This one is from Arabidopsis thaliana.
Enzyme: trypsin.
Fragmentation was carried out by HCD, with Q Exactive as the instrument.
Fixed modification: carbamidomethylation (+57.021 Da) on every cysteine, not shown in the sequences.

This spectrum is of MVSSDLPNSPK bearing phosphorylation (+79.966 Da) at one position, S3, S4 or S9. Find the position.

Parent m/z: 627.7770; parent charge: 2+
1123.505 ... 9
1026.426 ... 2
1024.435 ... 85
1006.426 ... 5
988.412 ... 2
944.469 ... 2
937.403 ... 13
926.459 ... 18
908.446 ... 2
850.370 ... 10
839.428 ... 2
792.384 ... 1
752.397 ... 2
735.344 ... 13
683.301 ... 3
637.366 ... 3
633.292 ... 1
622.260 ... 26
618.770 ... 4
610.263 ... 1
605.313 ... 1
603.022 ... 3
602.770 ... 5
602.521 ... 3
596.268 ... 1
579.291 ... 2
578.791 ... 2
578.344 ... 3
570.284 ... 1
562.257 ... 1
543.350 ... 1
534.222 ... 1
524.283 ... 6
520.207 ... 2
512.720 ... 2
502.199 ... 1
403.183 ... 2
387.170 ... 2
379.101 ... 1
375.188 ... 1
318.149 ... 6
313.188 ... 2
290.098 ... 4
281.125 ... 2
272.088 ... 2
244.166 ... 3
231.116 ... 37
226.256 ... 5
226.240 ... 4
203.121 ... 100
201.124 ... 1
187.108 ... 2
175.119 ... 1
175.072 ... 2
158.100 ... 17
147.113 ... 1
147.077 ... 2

What is seen for y5 at 622.260, y6 at 735.344 and y7 at 850.370 fits S9 and does not fit S4. y5 at 622.260, y6 at 735.344 and y8 at 937.403 can be explained by S9 but not by S3. The modified residue is S9: MVSSDLPNS(+79.97)PK.

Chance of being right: 99%
Peak identities: 147.077 is internal-SS-28 | 147.113 is y1 | 175.072 is internal-SS | 187.108 is internal-VS | 203.121 is a2 | 231.116 is b2 | 244.166 is y2 | 272.088 is internal-SSD-18 | 290.098 is internal-SSD | 313.188 is y3-98 | 318.149 is b3 | 379.101 is internal-PNS(+79.97) | 387.170 is b4-18 | 403.183 is internal-SSDL | 502.199 is b5-18 | 512.720 is y9(2+) | 520.207 is b5 | 524.283 is y5-98 | 562.257 is y10(2+) | 578.791 is p-98(2+) | 579.291 is p-98(2+) M+1 | 618.770 is p-18(2+) | 622.260 is y5 | 633.292 is b6 | 637.366 is y6-98 | 735.344 is y6 | 752.397 is y7-98 | 839.428 is y8-98 | 850.370 is y7 | 926.459 is y9-98 | 937.403 is y8 | 1006.426 is y9-18 | 1024.435 is y9 | 1123.505 is y10